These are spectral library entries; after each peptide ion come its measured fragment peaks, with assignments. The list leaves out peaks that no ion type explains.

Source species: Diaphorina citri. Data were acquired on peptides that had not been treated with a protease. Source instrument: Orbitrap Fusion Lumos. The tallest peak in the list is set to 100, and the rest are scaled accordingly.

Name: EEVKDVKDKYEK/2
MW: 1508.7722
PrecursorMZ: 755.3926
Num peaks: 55
102.055 1 a1+
129.102 53 y1-H2O+
130.086 6 y1-NH3+
147.113 14 y1+
228.171 12 internal VK
231.097 11 a2+
241.082 8 b2-H2O+
244.129 4 internal KD
258.144 11 y2-H2O+
259.092 39 b2+
276.154 15 y2+
340.149 4 b3-H2O+
343.198 4 internal VKD
358.159 6 b3+
372.224 1 internal KDK
421.210 1 y3-H2O+
439.217 18 y3+
442.265 1 internal VKDV
458.224 1 internal DVKD
471.292 4 internal KDVK
486.252 1 b4+
503.764 1 y8-H2O++
512.768 2 y8++
549.299 1 y4-H2O+
567.313 18 y4+
576.815 17 y9++
583.273 12 b5-H2O+
601.283 12 b5+
608.812 5 b10-H2O++
617.344 4 y10-H2O++
626.350 36 y10++
664.331 9 y5-H2O+
673.339 10 b11-H2O++
681.862 6 y11-H2O++
682.340 41 y5+
690.869 6 y11++
700.348 8 b6+
746.387 100 parent-H2O++
792.425 2 y6-H2O+
810.433 14 y6+
891.494 1 y7-H2O+
909.501 14 y7+
925.460 6 b8-H2O+
943.476 8 b8+
1006.524 7 y8-H2O+
1024.528 33 y8+
1053.560 3 b9-H2O+
1071.563 5 b9+
1134.611 1 y9-H2O+
1152.624 16 y9+
1216.619 4 b10-H2O+
1234.630 6 b10+
1251.695 5 y10+
1345.670 3 b11-H2O+
1363.676 5 b11+
Certainty: 99%

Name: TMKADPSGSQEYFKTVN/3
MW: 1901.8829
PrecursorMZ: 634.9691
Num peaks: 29
101.071 28 imm. Q
102.056 24 imm. E
120.082 24 imm. F
133.061 99 y1+
136.076 100 imm. Y
205.101 56 a2+
233.099 17 b2+
315.171 18 y3-H2O+
357.171 8 b7-H2O++
366.183 26 b7++
385.684 8 b8-H2O++
429.201 10 b9-H2O++
438.209 10 b9++
461.272 39 y4+
547.257 63 b5+
566.758 14 b11++
567.259 16 b11++ isotope
586.255 12 internal PSGSQE
591.318 21 y5-NH3+
608.348 55 y5+
731.352 21 b7+
771.397 52 y6+
788.368 36 b8+
827.411 10 y15-NH3++
827.894 8 b15-NH3++
857.394 15 b9-H2O+
875.407 18 b9+
882.450 9 y7-H2O+
900.429 42 y7+
Certainty: 99%